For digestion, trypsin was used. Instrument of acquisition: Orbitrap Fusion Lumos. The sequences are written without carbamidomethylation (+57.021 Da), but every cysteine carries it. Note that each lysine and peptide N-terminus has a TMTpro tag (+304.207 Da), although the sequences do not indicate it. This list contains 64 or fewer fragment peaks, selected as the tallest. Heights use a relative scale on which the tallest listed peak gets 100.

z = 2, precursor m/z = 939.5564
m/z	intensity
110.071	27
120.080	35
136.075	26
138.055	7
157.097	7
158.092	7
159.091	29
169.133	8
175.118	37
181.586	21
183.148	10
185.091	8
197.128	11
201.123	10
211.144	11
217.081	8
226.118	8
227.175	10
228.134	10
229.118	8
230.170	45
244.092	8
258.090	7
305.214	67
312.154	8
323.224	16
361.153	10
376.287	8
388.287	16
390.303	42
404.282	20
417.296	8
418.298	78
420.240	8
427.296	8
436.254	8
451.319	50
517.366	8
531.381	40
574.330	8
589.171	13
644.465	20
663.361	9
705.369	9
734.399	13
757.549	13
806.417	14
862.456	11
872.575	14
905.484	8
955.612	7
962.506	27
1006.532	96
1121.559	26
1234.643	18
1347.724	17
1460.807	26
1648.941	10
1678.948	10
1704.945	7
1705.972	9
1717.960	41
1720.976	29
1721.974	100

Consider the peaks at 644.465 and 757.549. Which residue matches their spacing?
Difference 113.084, in line with leucine or isoleucine (L/I) (residue mass 113.084).

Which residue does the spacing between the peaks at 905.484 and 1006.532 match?
Spacing 101.048 -> threonine (T), residue mass 101.048.

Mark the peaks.
158.092	y1-NH3
175.118	y1
305.214	whole tag
361.153	int. TMQ
390.303	a1
418.298	b1
531.381	b2
574.330	y5
644.465	b3
705.369	y6
757.549	b4
806.417	y7
872.575	b5
905.484	y8
955.612	b6-H2O
1006.532	y9
1121.559	y10
1234.643	y11
1347.724	y12
1460.807	y13

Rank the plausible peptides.
* LLLLDTVTMQVTAR, 0.99

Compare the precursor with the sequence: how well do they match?
Compared with the calculated m/z (939.5563), the error amounts to +0.1 ppm.

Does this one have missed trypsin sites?
No missed sites.

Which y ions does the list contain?
y1, y5, y6, y7, y8, y9, y10, y11, y12 and y13.